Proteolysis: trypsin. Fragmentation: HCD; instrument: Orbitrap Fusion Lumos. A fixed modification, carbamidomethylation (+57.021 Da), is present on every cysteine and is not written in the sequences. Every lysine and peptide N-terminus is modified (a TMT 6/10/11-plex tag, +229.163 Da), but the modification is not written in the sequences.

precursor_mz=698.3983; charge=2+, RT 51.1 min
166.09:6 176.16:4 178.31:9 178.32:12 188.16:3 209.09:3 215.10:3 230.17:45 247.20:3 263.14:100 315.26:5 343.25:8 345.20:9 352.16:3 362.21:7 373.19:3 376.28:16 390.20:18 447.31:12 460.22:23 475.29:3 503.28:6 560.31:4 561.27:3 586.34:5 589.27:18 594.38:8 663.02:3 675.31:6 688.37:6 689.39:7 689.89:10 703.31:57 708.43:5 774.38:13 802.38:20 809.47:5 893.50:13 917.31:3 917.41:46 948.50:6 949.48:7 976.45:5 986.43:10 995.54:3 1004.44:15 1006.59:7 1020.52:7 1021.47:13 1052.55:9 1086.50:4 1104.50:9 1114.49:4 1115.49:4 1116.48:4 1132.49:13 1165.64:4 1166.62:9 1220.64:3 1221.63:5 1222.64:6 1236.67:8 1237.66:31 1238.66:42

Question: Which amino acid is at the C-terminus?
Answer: Lysine, K.

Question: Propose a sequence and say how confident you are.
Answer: CLGQNFAK
Conf.: very high

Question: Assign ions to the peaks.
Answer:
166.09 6 ?
176.16 4 ?
178.31 9 ?
178.32 12 ?
188.16 3 ?
209.09 3 ?
215.10 3 ?
230.17 45 cleaved tag
247.20 3 ?
263.14 100 ?
315.26 5 ?
343.25 8 ?
345.20 9 ?
352.16 3 ?
362.21 7 a1
373.19 3 ?
376.28 16 y1
390.20 18 b1
447.31 12 y2
460.22 23 ?
475.29 3 a2
503.28 6 b2
560.31 4 b3
561.27 3 ?
586.34 5 ?
589.27 18 ?
594.38 8 y3
663.02 3 ?
675.31 6 ?
688.37 6 b4
689.39 7 parent-18^2
689.89 10 parent-17^2
703.31 57 ?
708.43 5 y4
774.38 13 ?
802.38 20 ?
809.47 5 ?
893.50 13 y6
917.31 3 ?
917.41 46 ?
948.50 6 ?
949.48 7 b6
976.45 5 ?
986.43 10 ?
995.54 3 ?
1004.44 15 ?
1006.59 7 y7
1020.52 7 b7
1021.47 13 ?
1052.55 9 ?
1086.50 4 ?
1104.50 9 ?
1114.49 4 ?
1115.49 4 ?
1116.48 4 ?
1132.49 13 ?
1165.64 4 ?
1166.62 9 ?
1220.64 3 ?
1221.63 5 ?
1222.64 6 ?
1236.67 8 ?
1237.66 31 ?
1238.66 42 ?

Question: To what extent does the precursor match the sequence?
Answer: Theoretical m/z 698.3946; mass error +5.3 ppm.

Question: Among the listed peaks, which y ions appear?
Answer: y1, y2, y3, y4, y6 and y7.